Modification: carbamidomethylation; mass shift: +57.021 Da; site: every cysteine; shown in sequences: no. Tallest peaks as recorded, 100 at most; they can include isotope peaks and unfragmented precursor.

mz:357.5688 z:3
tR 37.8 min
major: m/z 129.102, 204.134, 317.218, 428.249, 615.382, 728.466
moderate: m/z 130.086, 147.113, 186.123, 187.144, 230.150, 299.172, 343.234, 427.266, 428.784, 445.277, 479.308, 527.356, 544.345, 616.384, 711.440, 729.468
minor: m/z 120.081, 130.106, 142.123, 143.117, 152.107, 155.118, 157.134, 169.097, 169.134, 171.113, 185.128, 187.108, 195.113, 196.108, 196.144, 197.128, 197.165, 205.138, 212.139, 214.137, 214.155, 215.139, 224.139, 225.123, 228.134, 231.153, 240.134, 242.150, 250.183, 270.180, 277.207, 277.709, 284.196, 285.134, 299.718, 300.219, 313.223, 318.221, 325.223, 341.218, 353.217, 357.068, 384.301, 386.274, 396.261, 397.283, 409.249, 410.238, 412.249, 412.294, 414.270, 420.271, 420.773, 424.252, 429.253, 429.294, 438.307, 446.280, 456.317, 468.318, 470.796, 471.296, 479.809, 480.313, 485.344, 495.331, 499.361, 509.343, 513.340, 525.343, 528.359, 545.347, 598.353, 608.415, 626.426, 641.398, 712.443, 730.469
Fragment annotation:
y1 +K 147.113
y2 +G 204.134
y3 +I 317.218
y4 +Q 445.277
y5 +V 544.345
y6 +A 615.382
y7 +L 728.466
y8(2+) +K 428.784
y9(2+) +T 479.308
b2 +LT 215.139
b3 +K 343.234
b4 +L 456.317
b5 +A 527.356
b6 +V 626.426
y1-18 129.102
y1-17 130.086
y2-18 186.123
y2-17 187.108
y4-18 427.266
y4-17 428.249
y6-17 598.353
y7-17 711.440
y8-17(2+) 420.271
y9-17(2+) 470.796
b2-18 197.128
b3-18 325.223
b4-18 438.307
b5-18 509.343
b6-18 608.415
a2 187.144
a5 499.361
int. AV-28 143.117
int. LA-28 157.134
int. AV 171.113
int. LA 185.128
int. TK-18 212.139
int. QI-28 214.155
int. VQ 228.134
int. TK 230.150
int. QI 242.150
int. LAV 284.196
int. AVQ 299.172
int. KLA 313.223
int. VQI 341.218
int. KLAV 412.294
int. TKLA 414.270
y1-18 iso1 130.106
y2 iso1 205.138
int. TK iso1 231.153
y3 iso1 318.221
y8-17(2+) iso1 420.773
y4-17 iso1 429.253
y4 iso1 446.280
y9-17(2+) iso1 471.296
y9(2+) iso1 479.809
y9(2+) iso2 480.313
b5 iso1 528.359
y5 iso1 545.347
y6 iso1 616.384
y7-17 iso1 712.443
y7 iso1 729.468
y7 iso2 730.469
Suggested sequence: LTKLAVQIGK
Probability correct: 0.99
Close rivals: nothing close
Modified residues: none | Calculated mass: 1069.6859 Da | Precursor error: -1.3 ppm | Matched intensity: 83% | Bonds covered: 9 of 9

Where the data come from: Species: Homo sapiens. Proteins were cut into peptides with trypsin. Ion dissociation was performed by HCD.